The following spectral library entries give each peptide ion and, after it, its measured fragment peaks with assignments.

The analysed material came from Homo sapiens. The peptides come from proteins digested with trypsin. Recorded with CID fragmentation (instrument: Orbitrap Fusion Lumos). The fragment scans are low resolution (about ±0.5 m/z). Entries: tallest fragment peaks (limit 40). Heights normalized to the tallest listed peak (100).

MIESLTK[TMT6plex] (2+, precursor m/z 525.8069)
217.14 7 a2
230.20 10
245.17 7 b2
359.21 10 y1-17
360.14 9
367.23 10
374.16 9 b3
376.25 47 y1
377.20 11 y1 M+1
403.87 8 y5^2
410.20 9
411.19 42
461.25 16 b4
477.32 100 y2
478.33 10 y2 M+1
479.32 27
493.84 10
499.09 7
504.51 14
507.92 13
510.32 7
516.90 60 parent-18^2
546.25 9 a5
556.20 27 b5-18
572.38 44 y3-18
573.33 9
574.27 33 b5
575.34 8 b5 M+1
657.24 7 b6-18
673.43 12
674.32 7
675.37 23 b6
677.41 13 y4
692.38 16
806.47 16 y5
892.49 10
893.47 17
894.44 11
895.48 17
896.48 10
ID confidence: 95%